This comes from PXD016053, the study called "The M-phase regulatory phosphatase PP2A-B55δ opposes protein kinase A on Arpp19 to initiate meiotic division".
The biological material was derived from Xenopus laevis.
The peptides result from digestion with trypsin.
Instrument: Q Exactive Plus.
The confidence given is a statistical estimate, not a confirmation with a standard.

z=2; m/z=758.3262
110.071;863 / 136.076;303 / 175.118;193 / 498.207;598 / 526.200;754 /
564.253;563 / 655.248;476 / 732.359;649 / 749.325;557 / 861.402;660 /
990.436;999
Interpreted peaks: {"imm(H)": 110.07, "imm(Y)": 136.08, "y1": 175.12, "a4": 498.21, "b4": 526.20, "y10++": 564.25, "b5": 655.25, "y7": 732.36, "precursor-H2O++": 749.33, "y8": 861.40, "y9": 990.44}
Best candidate: (pyro)-QNYHEESEAGVNR, probability 0.90
PTMs: cyclisation to pyroglutamate on the N-terminus | Molecular formula: C62H90N20O25 | Bond coverage: 5 of 12 | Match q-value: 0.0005 | Measured neutral mass: 1514.638 Da | Stretches of unproven order: Q1-Y3, S7-N12